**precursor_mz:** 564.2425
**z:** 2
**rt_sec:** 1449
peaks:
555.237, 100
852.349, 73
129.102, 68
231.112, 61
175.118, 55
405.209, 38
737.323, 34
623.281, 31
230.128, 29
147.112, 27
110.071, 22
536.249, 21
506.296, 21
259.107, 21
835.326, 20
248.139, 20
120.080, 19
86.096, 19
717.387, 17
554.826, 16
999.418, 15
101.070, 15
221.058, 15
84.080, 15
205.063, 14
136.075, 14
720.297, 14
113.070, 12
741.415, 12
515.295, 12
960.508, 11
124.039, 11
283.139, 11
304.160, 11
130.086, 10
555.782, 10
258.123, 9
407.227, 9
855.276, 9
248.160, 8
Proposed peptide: QFDNSMTER (almost certain, 99%)
Bond coverage: 8 of 8
Marked peaks:
101.070  a1
120.080  imm. F
175.118  y1
248.139  a2
258.123  b2-H2O
259.107  b2-NH3
304.160  y2
405.209  y3
536.249  y4
555.237  precursor-H2O++
623.281  y5
720.297  y6-NH3
737.323  y6
835.326  y7-NH3
852.349  y7
999.418  y8

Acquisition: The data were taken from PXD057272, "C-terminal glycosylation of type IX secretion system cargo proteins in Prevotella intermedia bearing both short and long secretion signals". The analysed material came from Prevotella intermedia ATCC 25611 = DSM 20706. Sample details: strain: ATCC 25611; medium: brain-heart infusion and tryptic soy broth with hemin, vitamin K and cysteine; time: 24 h growth. Digestion protease: trypsin. Instrument of acquisition: Orbitrap Fusion Lumos.